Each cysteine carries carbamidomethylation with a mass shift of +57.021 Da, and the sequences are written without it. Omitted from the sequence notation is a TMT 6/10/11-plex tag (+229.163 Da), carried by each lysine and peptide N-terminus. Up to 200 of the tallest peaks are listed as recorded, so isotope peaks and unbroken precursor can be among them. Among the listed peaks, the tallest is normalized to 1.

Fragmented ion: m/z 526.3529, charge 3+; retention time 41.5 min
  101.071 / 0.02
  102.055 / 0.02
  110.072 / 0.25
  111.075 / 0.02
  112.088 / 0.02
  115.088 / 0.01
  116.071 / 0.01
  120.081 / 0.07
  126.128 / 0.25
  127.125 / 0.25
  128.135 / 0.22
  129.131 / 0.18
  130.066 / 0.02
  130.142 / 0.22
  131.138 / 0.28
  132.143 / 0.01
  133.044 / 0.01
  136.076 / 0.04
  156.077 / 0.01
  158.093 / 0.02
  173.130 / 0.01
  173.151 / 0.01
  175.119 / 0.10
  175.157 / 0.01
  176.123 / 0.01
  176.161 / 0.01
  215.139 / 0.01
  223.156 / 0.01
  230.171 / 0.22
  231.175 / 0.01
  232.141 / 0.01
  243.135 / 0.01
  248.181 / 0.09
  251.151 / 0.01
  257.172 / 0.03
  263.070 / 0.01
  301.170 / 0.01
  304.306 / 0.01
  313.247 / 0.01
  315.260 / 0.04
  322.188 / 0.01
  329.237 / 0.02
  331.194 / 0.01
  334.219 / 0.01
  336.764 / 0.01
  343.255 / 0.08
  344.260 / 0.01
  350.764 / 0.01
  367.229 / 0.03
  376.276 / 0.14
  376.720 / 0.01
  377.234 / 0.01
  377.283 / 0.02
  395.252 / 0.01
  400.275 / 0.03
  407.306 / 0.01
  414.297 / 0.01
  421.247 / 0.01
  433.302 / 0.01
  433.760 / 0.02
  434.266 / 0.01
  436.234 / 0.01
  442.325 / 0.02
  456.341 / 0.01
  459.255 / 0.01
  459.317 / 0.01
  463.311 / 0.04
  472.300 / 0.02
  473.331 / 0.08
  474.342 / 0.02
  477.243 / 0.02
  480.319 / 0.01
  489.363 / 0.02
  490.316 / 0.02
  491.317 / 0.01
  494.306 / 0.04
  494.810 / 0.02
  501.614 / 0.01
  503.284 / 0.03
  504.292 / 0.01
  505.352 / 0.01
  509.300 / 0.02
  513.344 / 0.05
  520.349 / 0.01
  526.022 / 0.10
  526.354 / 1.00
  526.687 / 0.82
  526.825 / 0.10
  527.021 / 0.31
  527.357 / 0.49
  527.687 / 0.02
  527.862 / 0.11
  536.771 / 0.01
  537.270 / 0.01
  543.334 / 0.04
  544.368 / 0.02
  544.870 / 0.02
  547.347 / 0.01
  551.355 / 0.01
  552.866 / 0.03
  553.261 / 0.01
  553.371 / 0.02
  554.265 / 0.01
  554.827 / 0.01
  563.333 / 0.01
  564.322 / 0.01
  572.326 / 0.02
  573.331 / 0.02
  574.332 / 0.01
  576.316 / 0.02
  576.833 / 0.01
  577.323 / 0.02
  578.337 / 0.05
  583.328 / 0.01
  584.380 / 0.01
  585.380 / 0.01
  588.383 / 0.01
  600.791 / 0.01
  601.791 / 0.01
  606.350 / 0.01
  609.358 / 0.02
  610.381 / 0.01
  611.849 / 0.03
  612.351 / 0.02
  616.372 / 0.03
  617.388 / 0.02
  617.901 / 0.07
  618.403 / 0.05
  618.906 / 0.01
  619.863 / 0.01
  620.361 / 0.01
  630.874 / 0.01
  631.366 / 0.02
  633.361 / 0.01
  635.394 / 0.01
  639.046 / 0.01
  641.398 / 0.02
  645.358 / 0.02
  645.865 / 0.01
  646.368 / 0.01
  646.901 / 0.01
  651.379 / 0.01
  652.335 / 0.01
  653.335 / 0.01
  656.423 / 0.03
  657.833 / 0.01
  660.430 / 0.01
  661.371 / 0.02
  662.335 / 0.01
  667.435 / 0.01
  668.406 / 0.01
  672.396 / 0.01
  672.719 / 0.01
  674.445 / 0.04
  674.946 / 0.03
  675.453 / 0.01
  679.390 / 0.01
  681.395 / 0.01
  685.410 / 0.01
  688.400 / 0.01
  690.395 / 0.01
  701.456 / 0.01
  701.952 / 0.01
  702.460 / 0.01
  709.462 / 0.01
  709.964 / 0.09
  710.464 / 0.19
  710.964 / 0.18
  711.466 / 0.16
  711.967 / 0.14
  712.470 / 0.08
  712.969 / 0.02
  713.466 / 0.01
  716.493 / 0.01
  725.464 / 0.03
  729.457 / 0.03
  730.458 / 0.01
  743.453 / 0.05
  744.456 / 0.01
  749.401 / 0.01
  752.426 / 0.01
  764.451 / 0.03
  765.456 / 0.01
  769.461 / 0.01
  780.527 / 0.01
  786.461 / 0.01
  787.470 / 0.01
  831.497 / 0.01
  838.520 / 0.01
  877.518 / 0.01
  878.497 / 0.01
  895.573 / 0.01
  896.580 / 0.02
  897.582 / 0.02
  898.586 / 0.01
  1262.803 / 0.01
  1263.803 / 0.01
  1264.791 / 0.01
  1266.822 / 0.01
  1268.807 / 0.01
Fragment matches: 526.35 [p+++]; 526.69 [p+++ 13C]; 527.36 [p+++ 13C3]; 527.02 [p+++ 13C2]; 131.14 [reporter ion]; 127.13 [reporter ion]; 126.13 [reporter ion]; 128.14 [reporter ion]; 130.14 [reporter ion]; 230.17 [whole tag]; 129.13 [reporter ion]; 376.28 [y(1)]; 343.26 [b(1)]; 473.33 [y(2)]; 617.90 [y(7)++]; 120.08 [imm. F]; 618.40 [y(7)++ 13C]; 315.26 [a(1)]; 729.46 [b(5)-H2O]; 552.87 [b(6)++]; 544.37 [y(6)++]; 553.37 [b(6)++ 13C]; 377.28 [y(1) 13C]; 490.32 [b(2)]; 544.87 [y(6)++ 13C]; 344.26 [b(1) 13C]; 231.18 [whole tag 13C]; 459.32 [y(4)++]; 618.91 [y(7)++ 13C2]; 730.46 [b(5)-H2O 13C]; 132.14 [reporter ion 13C]; 660.43 [b(4)]; 520.35 [p-H2O+++]; 547.35 [b(3)]; 491.32 [b(2) 13C]
Best hit: LFGLSKPK, probability 95%
Protein match: A-kinase anchor protein 13 (Akap13, F1M3G7); Measured neutral mass: 1576.037 Da; Order not fixed by the main ion series: S5-K6

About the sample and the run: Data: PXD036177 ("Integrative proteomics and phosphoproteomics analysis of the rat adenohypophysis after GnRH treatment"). Species: Rattus norvegicus. The sample: material: adenohypophysis; multiplexed conditions: negative control and GnRH (gonadorelin) treated. Proteolysis: trypsin. MS2 spectra: HCD, acquired on Q Exactive HF.